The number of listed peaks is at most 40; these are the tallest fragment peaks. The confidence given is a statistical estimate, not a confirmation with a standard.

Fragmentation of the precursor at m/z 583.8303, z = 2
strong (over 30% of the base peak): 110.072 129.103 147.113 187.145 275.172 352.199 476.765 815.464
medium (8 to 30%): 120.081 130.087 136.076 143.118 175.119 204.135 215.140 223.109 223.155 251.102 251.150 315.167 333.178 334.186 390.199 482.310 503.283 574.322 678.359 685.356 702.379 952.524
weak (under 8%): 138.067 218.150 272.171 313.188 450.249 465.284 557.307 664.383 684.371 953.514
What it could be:
#1 TLHLQALDGAK: very high
Mods: none; Formula: C51H87N15O16; Intensity explained: 77%; Cleavages seen: 9 of 10; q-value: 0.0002; Order not shown by the fragments: T1-L2
Assigned peaks:
110.072: Imm-H
129.103: y1-H2O
130.087: y1-NH3
147.113: y1
187.145: a2
215.140: b2
218.150: y2
223.155: internal-LH-CO
251.150: internal-LH
275.172: y3
313.188: internal-LQA
334.186: b3-H2O
352.199: b3
390.199: y4
450.249: internal-HLQA
465.284: b4
476.765: y9 2+
503.283: y5
574.322: y6
664.383: b6
684.371: y7-H2O
685.356: y7-NH3
702.379: y7
815.464: y8
952.524: y9

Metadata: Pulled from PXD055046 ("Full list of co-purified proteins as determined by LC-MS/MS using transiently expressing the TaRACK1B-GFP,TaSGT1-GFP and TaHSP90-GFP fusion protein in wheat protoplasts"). Derived from Triticum aestivum. Sample conditions: material: protoplasts; genotype: transient expression of TaSGT1-GFP; treatment: bait TaSGT1-GFP; time: 16 h after transfection; extract: immunoprecipitation eluate. The digest was prepared with trypsin. Spectra were acquired by HCD fragmentation.